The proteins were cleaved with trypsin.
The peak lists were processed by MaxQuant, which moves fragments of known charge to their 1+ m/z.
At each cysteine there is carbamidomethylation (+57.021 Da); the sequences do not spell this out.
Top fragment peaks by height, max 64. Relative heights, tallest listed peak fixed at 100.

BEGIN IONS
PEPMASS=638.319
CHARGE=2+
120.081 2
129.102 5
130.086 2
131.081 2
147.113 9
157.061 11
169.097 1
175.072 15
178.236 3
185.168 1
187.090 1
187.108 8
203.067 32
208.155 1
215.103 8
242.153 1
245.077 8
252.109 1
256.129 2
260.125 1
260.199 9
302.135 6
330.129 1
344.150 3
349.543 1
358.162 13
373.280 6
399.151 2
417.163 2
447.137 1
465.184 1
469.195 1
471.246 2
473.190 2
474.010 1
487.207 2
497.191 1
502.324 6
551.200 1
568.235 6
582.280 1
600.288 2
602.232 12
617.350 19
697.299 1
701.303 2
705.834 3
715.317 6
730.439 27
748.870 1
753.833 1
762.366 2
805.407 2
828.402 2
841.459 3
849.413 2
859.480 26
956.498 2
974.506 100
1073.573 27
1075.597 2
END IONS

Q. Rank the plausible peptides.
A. SDVDELN[Deamidated]ELLK
Posterior probability: 0.99

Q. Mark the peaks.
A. 974.506 (y8+), 203.067 (b2+), 1073.573 (y9+), 730.439 (y6+), 859.480 (y7+), 617.350 (y5+), 175.072 (a2+), 358.162 (int(DEL)), 260.199 (y2+), 147.113 (y1+), 245.077 (int(DE)), 187.108 (int(DV-CO)), 215.103 (int(DV)), 502.324 (y4+), 302.135 (b3+), 373.280 (y3+), 129.102 (y1-H2O+), 841.459 (y7-H2O+), 471.246 (int(LN[Deamidated]EL)), 130.086 (y1-NH3+), 956.498 (y8-H2O+), 417.163 (b4+), 399.151 (b4-H2O+), 487.207 (int(ELN[Deamidated]E)), 473.190 (int(DELN[Deamidated])), 330.129 (int(DVD))

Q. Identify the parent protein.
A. Calcyclin-binding protein (LOC113492383, A0A7E5VBK1, Trichoplusia ni), residues 11 to 21.